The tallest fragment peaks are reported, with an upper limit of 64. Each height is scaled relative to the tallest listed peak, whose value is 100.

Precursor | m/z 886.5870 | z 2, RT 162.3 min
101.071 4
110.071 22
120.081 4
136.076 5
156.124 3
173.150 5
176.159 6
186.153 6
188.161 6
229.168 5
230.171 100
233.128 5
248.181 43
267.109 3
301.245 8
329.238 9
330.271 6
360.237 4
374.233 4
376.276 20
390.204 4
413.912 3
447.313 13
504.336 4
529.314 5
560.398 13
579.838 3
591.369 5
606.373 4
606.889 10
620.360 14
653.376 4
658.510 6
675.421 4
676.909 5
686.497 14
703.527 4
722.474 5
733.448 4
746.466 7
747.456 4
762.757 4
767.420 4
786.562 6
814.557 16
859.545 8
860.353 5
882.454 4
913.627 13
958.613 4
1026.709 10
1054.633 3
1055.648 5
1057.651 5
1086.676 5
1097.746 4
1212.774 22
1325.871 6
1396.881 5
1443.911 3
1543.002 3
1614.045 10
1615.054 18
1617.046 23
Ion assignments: imm Q (101.07) | intact tag (230.17) | a1 (301.25) | b1 (329.24) | y1 (376.28) | y2 (447.31) | y3 (560.40) | b7 2+ (606.89) | a2 (658.51) | y4 (675.42) | b2 (686.50) | y9 2+ (722.47) | y5 (746.47) | a3 (786.56) | b3 (814.56) | y6 (859.55) | b4 (913.63) | y7 (958.61) | b5 (1026.71) | y8 (1086.68) | b6 (1097.75) | b7 (1212.77) | b8 (1325.87) | b9 (1396.88)
Potential peptides:
  [+229.1629]-VK[+229.1629]QVLADIAK[+229.1629] (99%)
Chemical formula: C73[13C]12H149N16[15N]3O20
Calculated mass: 1771.1540 Da
Precursor mass error: +3.1 ppm
Explained intensity: 53%
Backbone bonds with an ion: 9 of 9
Source protein: La-related protein 7 (Larp7, Q05CL8)
Location: 25-34
Order not shown by the fragments: none

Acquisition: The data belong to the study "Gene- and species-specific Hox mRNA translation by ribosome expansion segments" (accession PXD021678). The biological source of the sample is Mus musculus. Conditions of this sample: strain: C3H/10T1/2; material: cell lysate; extract: 4xS1m aptamer RNA pulldown, RNase A eluate. Cleaved with trypsin. Instrument: LTQ Orbitrap Elite; fragmentation: HCD.